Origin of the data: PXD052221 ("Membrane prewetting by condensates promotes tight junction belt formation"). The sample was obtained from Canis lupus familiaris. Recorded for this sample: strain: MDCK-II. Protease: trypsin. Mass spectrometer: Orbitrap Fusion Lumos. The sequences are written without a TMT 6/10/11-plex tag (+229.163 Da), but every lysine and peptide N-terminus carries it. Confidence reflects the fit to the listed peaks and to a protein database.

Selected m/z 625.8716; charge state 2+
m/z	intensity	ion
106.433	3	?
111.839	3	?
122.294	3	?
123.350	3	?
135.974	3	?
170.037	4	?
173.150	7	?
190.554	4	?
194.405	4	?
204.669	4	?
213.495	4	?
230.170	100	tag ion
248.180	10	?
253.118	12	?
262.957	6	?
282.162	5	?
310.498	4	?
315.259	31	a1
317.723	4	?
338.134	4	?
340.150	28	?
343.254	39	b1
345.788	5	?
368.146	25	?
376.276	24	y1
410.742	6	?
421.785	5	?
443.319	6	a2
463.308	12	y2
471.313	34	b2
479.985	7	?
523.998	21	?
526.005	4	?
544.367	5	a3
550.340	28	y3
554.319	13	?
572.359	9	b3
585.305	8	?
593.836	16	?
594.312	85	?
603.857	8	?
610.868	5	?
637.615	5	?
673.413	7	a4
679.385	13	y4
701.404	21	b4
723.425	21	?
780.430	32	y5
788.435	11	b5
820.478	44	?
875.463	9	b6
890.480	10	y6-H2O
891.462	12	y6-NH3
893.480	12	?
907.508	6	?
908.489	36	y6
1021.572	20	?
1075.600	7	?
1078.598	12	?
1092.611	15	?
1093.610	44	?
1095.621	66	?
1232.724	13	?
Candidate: LQTESSK
Match confidence: almost certain
Explained intensity: 43%
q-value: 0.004
Precursor neutral mass: 1249.729 Da